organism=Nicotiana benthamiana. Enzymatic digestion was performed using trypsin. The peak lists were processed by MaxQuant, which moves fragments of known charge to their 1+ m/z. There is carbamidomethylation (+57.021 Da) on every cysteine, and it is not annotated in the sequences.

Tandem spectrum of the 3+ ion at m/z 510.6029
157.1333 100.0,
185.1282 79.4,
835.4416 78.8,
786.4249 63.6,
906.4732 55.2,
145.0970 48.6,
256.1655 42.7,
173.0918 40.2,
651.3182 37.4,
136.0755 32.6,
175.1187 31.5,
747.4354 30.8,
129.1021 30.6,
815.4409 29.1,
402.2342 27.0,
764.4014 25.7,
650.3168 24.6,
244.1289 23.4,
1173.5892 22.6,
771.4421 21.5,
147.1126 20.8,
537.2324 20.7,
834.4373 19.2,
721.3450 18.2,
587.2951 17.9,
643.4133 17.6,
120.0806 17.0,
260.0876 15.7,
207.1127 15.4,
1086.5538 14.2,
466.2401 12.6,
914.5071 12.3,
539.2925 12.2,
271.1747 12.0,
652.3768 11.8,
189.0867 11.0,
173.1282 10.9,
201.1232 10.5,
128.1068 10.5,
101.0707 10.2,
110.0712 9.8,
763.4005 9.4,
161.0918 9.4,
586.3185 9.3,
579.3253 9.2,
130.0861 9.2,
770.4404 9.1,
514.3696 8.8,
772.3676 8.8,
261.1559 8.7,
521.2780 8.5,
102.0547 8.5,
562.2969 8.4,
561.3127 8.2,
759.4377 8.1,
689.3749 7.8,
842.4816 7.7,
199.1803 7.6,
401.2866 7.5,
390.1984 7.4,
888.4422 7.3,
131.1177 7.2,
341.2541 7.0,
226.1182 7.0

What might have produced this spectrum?
TAAISGDVYIHPSAK
Posterior probability: 99%

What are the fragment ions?
mz,ion
110.0712,imm H
129.1021,y1-H2O
130.0861,y1-NH3
136.0755,imm Y
145.0970,a2
147.1126,y1
173.0918,b2
201.1232,y2-NH3
226.1182,b3-H2O
244.1289,b3
256.1655,internal AAI
260.0876,internal SGD
402.2342,y4
521.2780,y5-H2O
539.2925,y5
587.2951,y11^2
652.3768,y6
815.4409,y7
914.5071,y8
1086.5538,y10
1173.5892,y11

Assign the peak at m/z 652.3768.
Ion: y6. m/z: 652.3768. Corresponds to the last 6 residues (IHPSAK), charge 1+.

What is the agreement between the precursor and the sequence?
The theoretical m/z is 510.6035, which gives an error of -1.1 ppm.

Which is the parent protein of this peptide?
Mannose-1-phosphate guanyltransferase alpha-B (LOC107773227, A0A1S3Y7B8, Nicotiana tabacum), residues 294 to 308.

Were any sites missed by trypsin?
None present.